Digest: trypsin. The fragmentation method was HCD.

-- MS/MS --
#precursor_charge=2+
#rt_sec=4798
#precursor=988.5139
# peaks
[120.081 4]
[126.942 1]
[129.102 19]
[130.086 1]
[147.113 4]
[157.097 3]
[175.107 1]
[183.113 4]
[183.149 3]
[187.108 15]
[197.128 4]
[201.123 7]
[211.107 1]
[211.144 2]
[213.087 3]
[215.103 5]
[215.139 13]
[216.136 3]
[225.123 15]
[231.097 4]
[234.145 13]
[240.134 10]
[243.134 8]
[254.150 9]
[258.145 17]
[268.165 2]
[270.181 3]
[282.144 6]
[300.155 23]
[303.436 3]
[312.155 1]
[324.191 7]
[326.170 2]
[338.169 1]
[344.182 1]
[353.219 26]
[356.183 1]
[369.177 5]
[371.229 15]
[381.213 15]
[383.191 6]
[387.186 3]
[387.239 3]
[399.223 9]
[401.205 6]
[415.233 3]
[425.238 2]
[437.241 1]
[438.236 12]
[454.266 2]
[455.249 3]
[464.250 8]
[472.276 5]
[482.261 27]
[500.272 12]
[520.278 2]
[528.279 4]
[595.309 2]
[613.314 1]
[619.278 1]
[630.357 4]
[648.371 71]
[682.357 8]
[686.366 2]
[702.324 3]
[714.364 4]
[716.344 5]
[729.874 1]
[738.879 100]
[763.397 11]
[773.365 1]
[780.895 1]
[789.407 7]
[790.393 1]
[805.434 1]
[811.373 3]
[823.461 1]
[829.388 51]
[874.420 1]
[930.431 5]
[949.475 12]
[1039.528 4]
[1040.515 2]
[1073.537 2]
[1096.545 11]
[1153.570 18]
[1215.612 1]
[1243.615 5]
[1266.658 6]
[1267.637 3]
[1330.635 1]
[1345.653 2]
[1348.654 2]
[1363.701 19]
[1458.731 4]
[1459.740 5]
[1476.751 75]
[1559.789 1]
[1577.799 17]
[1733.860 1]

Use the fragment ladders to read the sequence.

Precursor m/z = 988.5139, charge = 2+, neutral mass = 1975.013 Da.

y ladder, starting at 19.018 for water plus a proton, read from the C-terminus:
y1 147.113: +128.095 = K
y2 234.145: +87.032 = S
y3 381.213: +147.068 = F
y4 438.236: +57.023 = G
y6 648.371: +210.135 = a mass that would fit L/I + P
y7 763.397: +115.026 = D
y8 949.475: +186.078 = W
y9 1096.545: +147.070 = F
y10 1153.570: +57.025 = G
y11 1266.658: +113.088 = L/I
y12 1363.701: +97.043 = P
y13 1476.751: +113.050 = P(+15.99)
y14 1577.799: +101.048 = T
From: last y ion; to: whole peptide (MH+); difference: 398.22 = a stretch that the mass alone does not identify

b-ion series, N-terminus onward, starting at 1.007 (a proton):
b2 243.134: +242.127 = a mass that would fit E + L/I, or K + N
b3 300.155: +57.021 = G
b4 399.223: +99.068 = V
b5 500.272: +101.049 = T
b6 613.314: +113.042 = P(+15.99)
b8 823.461: +210.147 = a mass that would fit L/I + P

Putting the steps together: [242.127 Da]GVTP(ox)PLGFWD[210.135 Da]GFSK. This is not a full sequence. I and L are not distinguished.

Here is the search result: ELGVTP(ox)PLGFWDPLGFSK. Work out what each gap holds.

- EL: calculated 242.127, observed 242.127
- PL: calculated 210.137, observed 210.135
Whole peptide: calculated 1975.009 Da, measured 1975.013.

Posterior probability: 0.90
Fragment ions:
120.081 → imm F
129.102 → y1-18
130.086 → y1-17
147.113 → y1
157.097 → internal-GV
183.113 → internal-P(ox)P-28
183.149 → internal-PL-28
187.108 → internal-TP(ox)-28
201.123 → internal-VT
211.107 → internal-P(ox)P
211.144 → internal-PL
213.087 → internal-DP
215.103 → internal-TP(ox)
215.139 → a2
216.136 → y2-18
225.123 → b2-18
234.145 → y2
240.134 → internal-GVT-18
243.134 → b2
258.145 → internal-GVT
268.165 → internal-PLG
270.181 → internal-LGV
282.144 → b3-18
300.155 → b3
312.155 → internal-TP(ox)P
324.191 → internal-P(ox)PL
326.170 → internal-DPL
371.229 → a4
381.213 → y3
383.191 → internal-DPLG
399.223 → b4
415.233 → internal-PLGF
425.238 → internal-TP(ox)PL
438.236 → y4
472.276 → a5
482.261 → b5-18
500.272 → b5
528.279 → internal-P(ox)PLGF
595.309 → b6-18
613.314 → b6
630.357 → y6-18
648.371 → y6
682.357 → y12(2+)
714.364 → internal-P(ox)PLGFW
716.344 → internal-PLGFWD
729.874 → y13-18(2+)
738.879 → y13(2+)
763.397 → y7
780.895 → y14-17(2+)
789.407 → y14(2+)
823.461 → b8
949.475 → y8
1096.545 → y9
1153.570 → y10
1266.658 → y11
1363.701 → y12
1458.731 → y13-18
1459.740 → y13-18 isotope
1476.751 → y13
1559.789 → y14-18
1577.799 → y14